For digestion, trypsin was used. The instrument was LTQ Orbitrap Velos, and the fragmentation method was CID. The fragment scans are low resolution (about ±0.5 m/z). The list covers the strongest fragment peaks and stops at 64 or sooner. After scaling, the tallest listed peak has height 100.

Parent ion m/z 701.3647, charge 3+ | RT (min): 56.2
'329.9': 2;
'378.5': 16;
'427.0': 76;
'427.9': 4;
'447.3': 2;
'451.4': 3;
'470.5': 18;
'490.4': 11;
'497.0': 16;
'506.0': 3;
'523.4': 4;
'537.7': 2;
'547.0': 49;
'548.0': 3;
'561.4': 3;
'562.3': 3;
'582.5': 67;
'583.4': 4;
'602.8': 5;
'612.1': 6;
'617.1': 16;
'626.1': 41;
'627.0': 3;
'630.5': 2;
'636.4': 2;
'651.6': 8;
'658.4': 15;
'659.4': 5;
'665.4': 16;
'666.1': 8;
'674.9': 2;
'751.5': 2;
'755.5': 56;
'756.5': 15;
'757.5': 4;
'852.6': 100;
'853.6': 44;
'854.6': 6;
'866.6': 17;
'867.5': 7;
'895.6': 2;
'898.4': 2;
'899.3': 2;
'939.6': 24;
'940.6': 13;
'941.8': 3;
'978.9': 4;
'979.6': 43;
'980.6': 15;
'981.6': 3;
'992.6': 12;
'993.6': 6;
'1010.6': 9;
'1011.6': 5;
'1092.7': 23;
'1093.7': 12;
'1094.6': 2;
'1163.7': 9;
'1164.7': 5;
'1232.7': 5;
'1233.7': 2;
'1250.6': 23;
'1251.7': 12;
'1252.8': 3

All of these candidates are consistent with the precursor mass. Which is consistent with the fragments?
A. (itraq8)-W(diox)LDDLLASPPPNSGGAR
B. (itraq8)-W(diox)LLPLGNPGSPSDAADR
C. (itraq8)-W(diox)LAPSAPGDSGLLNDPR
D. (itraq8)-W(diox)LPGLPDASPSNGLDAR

Best fit: A
Tally of matched b and y ions: 21 for A, 3 for B, 2 for C and 2 for D.

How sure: 90%
Ions assigned: 329.9 y7++ | 378.5 y8++ | 427.0 y9++ | 447.3 y5 | 470.5 y10++ | 490.4 b5++ | 497.0 y11-H2O++ | 506.0 y11++ | 523.4 b1 | 547.0 b6++ | 561.4 y6 | 562.3 y12++ | 582.5 b7++ | 617.1 b8-H2O++ | 626.1 b8++ | 636.4 b2 | 658.4 y7 | 659.4 y7 iso1 | 665.4 b9-H2O++ | 751.5 b3 | 755.5 y8 | 756.5 y8 iso1 | 852.6 y9 | 853.6 y9 iso1 | 866.6 b4 | 867.5 b4 iso1 | 939.6 y10 | 940.6 y10 iso1 | 979.6 b5 | 980.6 b5 iso1 | 992.6 y11-H2O | 1010.6 y11 | 1011.6 y11 iso1 | 1092.7 b6 | 1093.7 b6 iso1 | 1163.7 b7 | 1164.7 b7 iso1 | 1250.6 b8 | 1251.7 b8 iso1